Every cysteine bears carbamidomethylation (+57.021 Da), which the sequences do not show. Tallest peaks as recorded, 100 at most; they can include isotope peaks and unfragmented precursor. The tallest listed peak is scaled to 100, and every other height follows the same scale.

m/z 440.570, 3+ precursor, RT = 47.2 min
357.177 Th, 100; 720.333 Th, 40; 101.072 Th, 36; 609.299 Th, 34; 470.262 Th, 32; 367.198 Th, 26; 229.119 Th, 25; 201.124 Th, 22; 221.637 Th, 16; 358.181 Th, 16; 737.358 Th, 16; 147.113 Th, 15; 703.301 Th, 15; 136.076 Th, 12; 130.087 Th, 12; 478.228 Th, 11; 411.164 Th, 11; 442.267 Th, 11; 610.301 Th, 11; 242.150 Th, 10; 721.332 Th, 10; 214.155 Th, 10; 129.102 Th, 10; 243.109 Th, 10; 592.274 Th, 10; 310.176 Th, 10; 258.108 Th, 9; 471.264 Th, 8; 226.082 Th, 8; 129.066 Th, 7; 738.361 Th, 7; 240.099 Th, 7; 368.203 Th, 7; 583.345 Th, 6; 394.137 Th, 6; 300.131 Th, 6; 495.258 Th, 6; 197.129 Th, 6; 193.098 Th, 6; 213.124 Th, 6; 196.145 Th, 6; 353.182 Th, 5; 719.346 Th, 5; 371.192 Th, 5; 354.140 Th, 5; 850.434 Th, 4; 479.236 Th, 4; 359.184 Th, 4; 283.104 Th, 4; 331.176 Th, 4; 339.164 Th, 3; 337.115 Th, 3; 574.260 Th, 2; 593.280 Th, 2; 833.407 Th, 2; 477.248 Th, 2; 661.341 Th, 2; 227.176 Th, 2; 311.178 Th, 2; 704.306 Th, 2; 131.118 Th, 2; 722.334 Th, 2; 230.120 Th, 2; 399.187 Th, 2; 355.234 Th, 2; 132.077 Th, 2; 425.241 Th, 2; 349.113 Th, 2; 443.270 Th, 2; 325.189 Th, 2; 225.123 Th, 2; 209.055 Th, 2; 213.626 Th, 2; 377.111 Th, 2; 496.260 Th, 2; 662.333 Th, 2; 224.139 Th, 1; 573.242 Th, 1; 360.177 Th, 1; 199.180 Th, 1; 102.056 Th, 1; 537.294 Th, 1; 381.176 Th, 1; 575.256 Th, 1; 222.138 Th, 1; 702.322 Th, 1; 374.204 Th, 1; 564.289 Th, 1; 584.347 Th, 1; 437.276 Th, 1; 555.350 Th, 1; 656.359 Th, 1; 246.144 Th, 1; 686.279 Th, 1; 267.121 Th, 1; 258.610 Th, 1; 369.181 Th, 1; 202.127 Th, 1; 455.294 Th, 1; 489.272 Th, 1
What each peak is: y1 +K 147.113, y2 +Y 310.176, y3 +G 367.198, y4 +Q 495.258, y5 +N 609.299, y6 +Q 737.358, y6++ 369.181, y7 +L 850.434, b2 +VE 229.119, b3 +Q 357.177, b4 +I 470.262, b5 +L 583.345, y1-H2O 129.102, y1-NH3 130.087, y4-H2O 477.248, y4-NH3 478.228, y5-NH3 592.274, y6-NH3 720.333, b3-H2O 339.164, a2 201.124, a4 442.267, a5 555.350, int IL-CO 199.180, int QI-CO 214.155, int IL 227.176, int EQ-H2O 240.099, int QI 242.150, int QN 243.109, int EQ 258.108, int NQG 300.131, int EQI-H2O 353.182, int QIL 355.234, int EQI 371.192, immonium Q 101.072, immonium E 102.056, immonium Y 136.076, a2 13C 202.127, b2 13C 230.120, y2 13C 311.178, b3 13C 358.181, b3 13C2 359.184, y3 13C 368.203, a4 13C 443.270, b4 13C 471.264, y4-NH3 13C 479.236, y4 13C 496.260, b5 13C 584.347, y5-NH3 13C 593.280, y5 13C 610.301, y6-NH3 13C 721.332, y6-NH3 13C2 722.334, y6 13C 738.361
First choice: VEQILQNQGYK, 0.99
Explained intensity: 79%; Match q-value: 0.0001; Precursor neutral mass: 1318.688 Da

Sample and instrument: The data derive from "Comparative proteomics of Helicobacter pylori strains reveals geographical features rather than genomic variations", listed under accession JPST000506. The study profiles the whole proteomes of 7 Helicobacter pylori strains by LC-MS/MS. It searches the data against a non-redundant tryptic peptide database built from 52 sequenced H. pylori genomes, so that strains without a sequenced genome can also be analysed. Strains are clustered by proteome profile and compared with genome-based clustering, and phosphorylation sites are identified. Sample details: organism: Helicobacter pylori. Digest: trypsin.